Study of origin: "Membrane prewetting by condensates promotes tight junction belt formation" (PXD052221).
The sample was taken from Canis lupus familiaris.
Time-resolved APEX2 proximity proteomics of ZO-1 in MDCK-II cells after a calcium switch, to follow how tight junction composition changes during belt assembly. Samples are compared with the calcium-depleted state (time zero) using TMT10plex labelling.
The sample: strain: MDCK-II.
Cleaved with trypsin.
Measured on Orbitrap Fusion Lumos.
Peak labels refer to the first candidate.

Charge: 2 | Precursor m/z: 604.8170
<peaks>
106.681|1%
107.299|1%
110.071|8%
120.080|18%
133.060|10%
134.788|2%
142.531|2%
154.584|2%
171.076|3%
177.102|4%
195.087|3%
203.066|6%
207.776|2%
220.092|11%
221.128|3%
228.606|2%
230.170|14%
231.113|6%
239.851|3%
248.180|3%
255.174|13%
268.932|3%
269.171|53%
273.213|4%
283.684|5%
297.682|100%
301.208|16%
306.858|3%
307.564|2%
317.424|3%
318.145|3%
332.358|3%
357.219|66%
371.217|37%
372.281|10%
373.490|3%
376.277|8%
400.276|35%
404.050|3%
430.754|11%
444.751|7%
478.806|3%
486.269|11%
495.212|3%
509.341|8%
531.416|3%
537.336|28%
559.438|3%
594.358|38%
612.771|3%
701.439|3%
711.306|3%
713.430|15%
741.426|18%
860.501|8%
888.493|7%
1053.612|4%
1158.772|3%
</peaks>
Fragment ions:
133.060: y1
220.092: y2
301.208: b1
400.276: b2
537.336: b3
594.358: b4
297.682: b4^2+
741.426: b5
371.217: b5^2+
888.493: b6
444.751: b6^2+
203.066: y2-NH3
486.269: b7-H2O^2+
273.213: a1
372.281: a2
509.341: a3
713.430: a5
860.501: a6
195.087: int. HG
110.071: imm(H)
120.080: imm(F)
230.170: whole tag
Hits:
* (tmt)-AVHGFFTSN - 99%
Modified residues: a TMT 6/10/11-plex tag on the N-terminus | Formula: C53[13C]4H82N13[15N]O15 | Precursor error: +0.5 ppm | Matched intensity: 63% | Cleavages seen: 8 of 8 | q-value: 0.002 | Taxon: Canis lupus | Cleavage: one end was not made by the enzyme